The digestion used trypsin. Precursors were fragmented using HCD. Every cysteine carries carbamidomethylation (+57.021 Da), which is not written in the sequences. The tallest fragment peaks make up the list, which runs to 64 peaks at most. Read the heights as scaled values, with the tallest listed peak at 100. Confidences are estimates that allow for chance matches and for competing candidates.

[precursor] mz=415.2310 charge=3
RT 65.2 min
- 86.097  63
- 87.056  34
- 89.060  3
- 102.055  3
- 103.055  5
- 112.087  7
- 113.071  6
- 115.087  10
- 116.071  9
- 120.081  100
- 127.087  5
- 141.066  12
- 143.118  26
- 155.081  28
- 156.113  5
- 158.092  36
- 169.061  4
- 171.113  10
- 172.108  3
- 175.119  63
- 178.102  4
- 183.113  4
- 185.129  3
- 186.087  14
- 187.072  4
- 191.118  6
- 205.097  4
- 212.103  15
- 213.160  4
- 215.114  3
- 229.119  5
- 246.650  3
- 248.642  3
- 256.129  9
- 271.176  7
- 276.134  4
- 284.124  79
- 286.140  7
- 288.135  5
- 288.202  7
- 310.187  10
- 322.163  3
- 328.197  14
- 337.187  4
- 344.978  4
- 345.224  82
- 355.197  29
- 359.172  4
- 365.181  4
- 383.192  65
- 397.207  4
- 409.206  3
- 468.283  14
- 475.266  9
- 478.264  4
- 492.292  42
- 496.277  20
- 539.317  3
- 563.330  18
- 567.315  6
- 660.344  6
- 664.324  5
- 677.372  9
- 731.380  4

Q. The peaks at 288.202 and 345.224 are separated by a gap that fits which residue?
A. The match is glycine (G): gap 57.022, residue mass 57.021.

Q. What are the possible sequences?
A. PGEVLANAFGLR (prob. 99%)

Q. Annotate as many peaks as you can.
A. y1 at 175.12, y2 at 288.20, y3 at 345.22, y4 at 492.29, y4^2 at 246.65, y5 at 563.33, y6 at 677.37, b2 at 155.08, b3 at 284.12, b4 at 383.19, b5 at 496.28, b6 at 567.32, y1-NH3 at 158.09, y2-NH3 at 271.18, y3-NH3 at 328.20, y4-NH3 at 475.27, y6-NH3 at 660.34, y7-NH3 at 731.38, b4-H2O at 365.18, b5-H2O at 478.26, b7-NH3 at 664.32, a2 at 127.09, a3 at 256.13, a4 at 355.20, a5 at 468.28, a6 at 539.32, GL-CO internal at 143.12, GE-H2O internal at 169.06, GL internal at 171.11, LA internal at 185.13, AN internal at 186.09, GE internal at 187.07, FG internal at 205.10, VL internal at 213.16, EV internal at 229.12, AFG internal at 276.13, GEV internal at 286.14, Imm-L/I at 86.10, Imm-N at 87.06, Imm-E at 102.06, Imm-R-NH3 at 112.09, Imm-F at 120.08